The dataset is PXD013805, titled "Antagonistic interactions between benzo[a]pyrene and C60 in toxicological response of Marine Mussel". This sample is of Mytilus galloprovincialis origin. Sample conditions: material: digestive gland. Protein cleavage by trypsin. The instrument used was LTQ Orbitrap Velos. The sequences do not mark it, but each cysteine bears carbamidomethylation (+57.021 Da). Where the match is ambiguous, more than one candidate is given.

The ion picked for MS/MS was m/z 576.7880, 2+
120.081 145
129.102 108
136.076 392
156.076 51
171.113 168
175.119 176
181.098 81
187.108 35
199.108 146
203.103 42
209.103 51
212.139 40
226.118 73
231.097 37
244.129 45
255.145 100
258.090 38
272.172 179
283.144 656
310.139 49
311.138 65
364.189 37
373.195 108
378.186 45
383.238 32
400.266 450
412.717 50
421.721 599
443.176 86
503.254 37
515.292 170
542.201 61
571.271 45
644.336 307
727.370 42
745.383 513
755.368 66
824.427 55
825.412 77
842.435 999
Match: FYPTEDKPR
Chance of being right: 0.99
Competing matches: none in contention
Formula: C53H77N13O16; Calculated monoisotopic mass: 1151.5611 Da; Matched intensity: 90%; Cleavages seen: 8 of 8; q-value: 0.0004; Observed mass: 1151.561 Da
Fragment assignments:
175.12,y1+
272.17,y2+
400.27,y3+
515.29,y4+
644.34,y5+
745.38,y6+
373.20,y6++
842.44,y7+
421.72,y7++
503.25,y8++
311.14,b2+
255.15,y2-NH3+
383.24,y3-NH3+
727.37,y6-H2O+
364.19,y6-H2O++
824.43,y7-H2O+
825.41,y7-NH3+
412.72,y7-H2O++
283.14,a2+
171.11,int(PT-CO)
181.10,int(PT-H2O)
199.11,int(PT)
203.10,int(TE-CO)
231.10,int(TE)
244.13,int(DK)
443.18,int(PTED)
571.27,int(PTEDK)
120.08,imm F
136.08,imm Y